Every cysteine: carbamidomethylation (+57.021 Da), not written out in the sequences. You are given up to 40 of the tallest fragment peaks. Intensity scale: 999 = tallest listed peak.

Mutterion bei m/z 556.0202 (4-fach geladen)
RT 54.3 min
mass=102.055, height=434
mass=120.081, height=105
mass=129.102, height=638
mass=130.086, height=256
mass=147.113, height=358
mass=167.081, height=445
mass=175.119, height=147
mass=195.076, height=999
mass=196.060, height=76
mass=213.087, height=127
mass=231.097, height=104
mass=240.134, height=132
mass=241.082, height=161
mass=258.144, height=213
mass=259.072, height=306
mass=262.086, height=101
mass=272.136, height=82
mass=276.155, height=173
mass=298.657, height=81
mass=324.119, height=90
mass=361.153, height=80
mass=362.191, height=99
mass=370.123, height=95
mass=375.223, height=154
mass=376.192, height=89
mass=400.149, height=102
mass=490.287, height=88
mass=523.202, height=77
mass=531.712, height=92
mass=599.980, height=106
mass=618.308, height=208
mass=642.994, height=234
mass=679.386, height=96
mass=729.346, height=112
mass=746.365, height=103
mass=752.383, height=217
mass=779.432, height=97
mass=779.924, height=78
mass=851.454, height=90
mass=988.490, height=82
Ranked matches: {"EM[+15.9949]EEEAEKLKELQNEVEK": "good"}
Modifications: oxidation on M2
Molecular formula: C92H153N23O38S
Share of listed intensity explained: 46%
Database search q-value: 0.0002
Precursor neutral mass: 2220.052 Da
Annotated peaks:
129.102,y1-18
102.055,a1
147.113,y1
259.072,b2-18
130.086,y1-17
258.144,y2-18
618.308,y5
276.155,y2
375.223,y3
213.087,b2-64
729.346,y6-17
746.365,y6
779.432,y13^2
679.386,y11^2
988.490,y8

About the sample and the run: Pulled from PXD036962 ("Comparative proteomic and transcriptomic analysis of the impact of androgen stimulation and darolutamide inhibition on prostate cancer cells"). This one is from Homo sapiens. The sample: strain: VCaP; material: prostate cancer cell line. Proteolytic enzyme: trypsin. MS/MS on Q Exactive Plus, fragmentation by HCD.